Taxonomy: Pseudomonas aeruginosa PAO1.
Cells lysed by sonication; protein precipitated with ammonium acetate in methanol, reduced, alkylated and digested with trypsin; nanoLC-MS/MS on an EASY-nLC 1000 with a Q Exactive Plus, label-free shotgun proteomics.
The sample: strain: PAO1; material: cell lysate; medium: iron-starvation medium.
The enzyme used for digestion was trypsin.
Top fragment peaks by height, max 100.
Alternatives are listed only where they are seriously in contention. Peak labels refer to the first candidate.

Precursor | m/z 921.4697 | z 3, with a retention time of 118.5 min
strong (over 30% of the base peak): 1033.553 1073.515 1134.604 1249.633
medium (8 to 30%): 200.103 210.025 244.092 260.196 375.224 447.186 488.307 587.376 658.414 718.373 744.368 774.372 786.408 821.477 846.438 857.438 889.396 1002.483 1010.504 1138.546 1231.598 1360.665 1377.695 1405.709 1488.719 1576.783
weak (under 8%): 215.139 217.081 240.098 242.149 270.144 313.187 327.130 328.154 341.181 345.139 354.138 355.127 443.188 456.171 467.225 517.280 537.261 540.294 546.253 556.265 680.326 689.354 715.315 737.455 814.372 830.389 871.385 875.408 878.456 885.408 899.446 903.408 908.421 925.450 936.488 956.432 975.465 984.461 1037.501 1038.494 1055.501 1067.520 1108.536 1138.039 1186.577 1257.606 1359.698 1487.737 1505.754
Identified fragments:
260.196	y(2)
375.224	y(3)
488.307	y(4)
587.376	y(5)
658.414	y(6)
821.477	y(7)
936.488	y(8)
1033.553	y(9)
517.280	y(9)^2
1134.604	y(10)
1249.633	y(11)
1377.695	y(12)
689.354	y(12)^2
1505.754	y(13)
1576.783	y(14)
889.396	b(10)
1002.483	b(11)
1073.515	b(12)
1186.577	b(13)
1359.698	y(12)-18
1360.665	y(12)-17
1487.737	y(13)-18
1488.719	y(13)-17
744.368	y(13)-18^2
270.144	b(3)-18
341.181	b(4)-18
556.265	b(7)-18
814.372	b(9)-18
871.385	b(10)-18
984.461	b(11)-18
1055.501	b(12)-18
200.103	internal-AQ
217.081	internal-DT
242.149	internal-GLA
244.092	internal-QD
313.187	internal-LAQ
327.130	internal-QDT-18
345.139	internal-QDT
443.188	internal-AQQD
447.186	internal-PDYA
546.253	internal-PDYAV
Proposed sequence: VSTAGSAEEGLALAQQDTPDYAVLDLK
Conf.: fairly high
Elemental formula: C119H192N30O45; Calculated mass: 2761.3658 Da; Error: +7.8 ppm; Matched intensity: 67%; Backbone bonds with an ion: 16 of 26; Organism: Pseudomonas aeruginosa; Order not fixed by the main ion series: V1-G10, L26-K27